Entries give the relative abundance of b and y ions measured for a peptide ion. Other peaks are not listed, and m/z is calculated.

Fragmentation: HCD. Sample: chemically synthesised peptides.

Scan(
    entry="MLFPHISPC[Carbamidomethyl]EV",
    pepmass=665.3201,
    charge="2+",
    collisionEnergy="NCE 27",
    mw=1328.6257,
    masses=[118.086,245.132,247.129,392.200,504.212,626.312,739.396,826.428,841.387,938.440,1083.511,1085.508,1198.593,1212.554],
    heights=[406,1000,230,211,712,173,479,924,224,767,667,906,237,443],
    ann=["y1","b2","y2","b3","y4","b5","b6","b7","y7","y8","b9","y9","y10","b10"]
)

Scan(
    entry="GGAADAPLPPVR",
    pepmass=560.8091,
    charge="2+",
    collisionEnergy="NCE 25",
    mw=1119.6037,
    masses=[115.050,175.119,186.087,257.124,274.187,339.719,371.240,372.151,375.237,432.751,443.188,468.293,503.788,532.298,540.241,581.377,653.325,678.430,749.467,864.494,935.531,946.499,1006.568],
    heights=[2,23,90,93,2,48,28,127,16,3,236,325,7,2,11,34,81,1000,175,205,33,7,3],
    ann=["b2","y1","b3","b4","y2","y6++","y3","b5","y7++","y8++","b6","y4","y10++","y11++","b7","y5","b8","y6","y7","y8","y9","b11","y10"]
)

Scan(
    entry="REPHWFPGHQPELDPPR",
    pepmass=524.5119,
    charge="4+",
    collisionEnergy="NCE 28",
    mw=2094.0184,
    masses=[175.119,260.635,286.151,353.675,369.224,382.186,383.204,412.219,424.872,427.209,457.223,476.248,484.251,500.237,504.246,520.263,572.775,576.274,597.336,603.966,621.815,636.805,685.331,695.349,726.378,749.852,788.389,823.431,853.410,951.489,1007.485],
    heights=[140,89,178,267,1000,33,27,258,271,148,29,31,78,70,73,516,263,255,94,54,261,212,33,94,70,29,31,364,120,39,31],
    ann=["y1","b4++","b2","b5++","y3","b9+++","b3","y7++","b10+++","b6++","b11+++","y8++","y4","b12+++","b8++","b4","b9++","b14+++","y5","y15+++","y11++","b10++","b11++","y12++","y6","b12++","y13++","y7","b6","y8","b8"]
)

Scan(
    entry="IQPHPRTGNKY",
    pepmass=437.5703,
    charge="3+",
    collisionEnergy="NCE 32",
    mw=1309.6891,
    masses=[182.081,242.150,310.176,369.698,418.225,486.754,535.281,582.288,835.442,972.501],
    heights=[42,120,18,14,49,177,166,23,1000,64],
    ann=["y1","b2","y2","y6++","y7++","y8++","y9++","y5","y7","y8"]
)

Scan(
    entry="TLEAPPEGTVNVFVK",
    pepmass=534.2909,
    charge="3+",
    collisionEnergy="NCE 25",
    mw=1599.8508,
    masses=[147.113,215.139,246.181,344.182,393.250,415.219,492.318,512.271,593.827,606.361,609.324,705.429,738.367,863.499,1089.594],
    heights=[75,1000,61,237,52,178,29,113,258,101,44,51,27,60,29],
    ann=["y1","b2","y2","b3","y3","b4","y4","b5","y11++","y5","b6","y6","b7","y8","y10"]
)

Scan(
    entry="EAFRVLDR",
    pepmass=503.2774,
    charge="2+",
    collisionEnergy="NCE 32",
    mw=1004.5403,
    masses=[175.119,201.087,290.146,329.703,348.155,403.230,403.238,438.756,502.298,504.257,603.325,716.409,831.436],
    heights=[1000,90,93,26,9,230,230,401,302,80,30,61,636],
    ann=["y1","b2","y2","y5++","b3","y3","y6++","y7++","y4","b4","b5","b6","b7"]
)

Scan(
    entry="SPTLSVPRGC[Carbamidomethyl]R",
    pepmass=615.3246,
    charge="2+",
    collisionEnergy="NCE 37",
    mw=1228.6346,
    masses=[175.119,185.092,286.140,323.166,335.150,372.700,392.171,399.224,416.216,472.758,486.256,523.282,571.809,645.325,744.393,831.425,838.478,944.509,1045.557,1055.530],
    heights=[971,962,848,287,48,141,459,357,254,300,246,256,1000,590,139,481,47,268,296,199],
    ann=["y1","b2","b3","y5++","y2","y6++","y3","b4","y7++","y8++","b5","y9++","y10++","y5","y6","y7","b8","y8","y9","b10"]
)

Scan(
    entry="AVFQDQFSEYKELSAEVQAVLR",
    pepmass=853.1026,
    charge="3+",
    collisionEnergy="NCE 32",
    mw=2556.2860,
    masses=[171.113,175.119,586.367,685.436,814.478,861.457,885.515,934.991,972.547,999.021,1056.534,1085.631,1120.563,1194.098,1214.674,1342.769,1505.832],
    heights=[424,377,310,483,407,193,519,201,1000,239,472,372,177,417,588,271,149],
    ann=["b2","y1","y5","y6","y7","y15++","y8","y16++","y9","y17++","y18++","y10","y19++","y20++","y11","y12","y13"]
)

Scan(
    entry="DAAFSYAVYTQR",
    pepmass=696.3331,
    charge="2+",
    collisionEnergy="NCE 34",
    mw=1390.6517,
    masses=[175.119,187.071,258.108,303.178,404.225,405.177,450.732,492.209,494.248,567.289,655.272,666.357,726.309,737.394,825.378,900.457,987.489,1134.558,1205.595],
    heights=[138,954,824,68,206,67,5,41,7,557,14,476,18,740,6,555,1000,343,75],
    ann=["y1","b2","b3","y2","y3","b4","y7++","b5","y8++","y4","b6","y5","b7","y6","b8","y7","y8","y9","y10"]
)

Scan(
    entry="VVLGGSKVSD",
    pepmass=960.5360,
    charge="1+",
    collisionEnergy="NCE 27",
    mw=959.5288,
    masses=[199.144,426.271,448.240,513.303,535.272,592.294,641.398,649.315,740.466,762.399,827.499,861.468],
    heights=[48,70,143,213,84,98,449,270,1000,304,270,46],
    ann=["b2","b5","y4","b6","y5","y6","b7","y7","b8","y8","b9","y9"]
)

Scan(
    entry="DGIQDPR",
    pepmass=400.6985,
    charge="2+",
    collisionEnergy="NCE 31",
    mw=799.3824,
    masses=[173.056,175.119,272.172,286.140,314.674,387.199,414.198,515.257,529.225,628.341,685.363],
    heights=[28,97,1000,30,10,24,4,177,6,22,6],
    ann=["b2","y1","y2","b3","y5++","y3","b4","y4","b5","y5","y6"]
)